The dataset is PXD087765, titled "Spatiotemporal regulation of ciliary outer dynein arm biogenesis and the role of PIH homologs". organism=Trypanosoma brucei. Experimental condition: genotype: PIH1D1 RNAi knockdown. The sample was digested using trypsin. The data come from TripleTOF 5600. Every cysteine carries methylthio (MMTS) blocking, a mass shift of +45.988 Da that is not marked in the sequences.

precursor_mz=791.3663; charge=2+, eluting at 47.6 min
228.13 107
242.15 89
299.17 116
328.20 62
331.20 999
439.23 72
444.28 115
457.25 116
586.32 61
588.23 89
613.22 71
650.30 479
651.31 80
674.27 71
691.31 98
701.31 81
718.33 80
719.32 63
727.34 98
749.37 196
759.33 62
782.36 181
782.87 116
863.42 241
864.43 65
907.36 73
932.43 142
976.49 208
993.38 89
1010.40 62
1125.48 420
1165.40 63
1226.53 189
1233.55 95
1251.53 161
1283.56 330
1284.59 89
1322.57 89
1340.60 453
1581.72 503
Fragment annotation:
mz,ion
331.20,y3
444.28,y4
650.30,y6
749.37,y7
863.42,y8
976.49,y9
1125.48,y10
1226.53,y11
1283.56,y12
1340.60,y13
727.34,y14 2+
242.15,b3
299.17,b4
457.25,b6
719.32,b8
932.43,b10
1251.53,b13
1322.57,y13-H2O
718.33,y14-H2O 2+
439.23,b6-H2O
588.23,b7-H2O
701.31,b8-H2O
1233.55,b13-H2O
782.36,p-H2O 2+
782.87,p-NH3 2+
1581.72,p
228.13,internal LN
651.31,y6 13C
864.43,y8 13C
Likeliest peptide: GALGGTCLNVGCIPSK, very high
Modified residues: only the fixed ones | Elemental formula: C64H112N18O20S4 | Calculated monoisotopic mass: 1580.7183 Da | Mass error: -0.2 ppm | Bonds covered: 11 of 15 | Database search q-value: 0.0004 | Protein: Dihydrolipoyl dehydrogenase (Q04933) | Protein positions: 44-59 | Measured neutral mass: 1580.718 Da | Order not shown by the fragments: G1-A2, G11-C12, P14-K16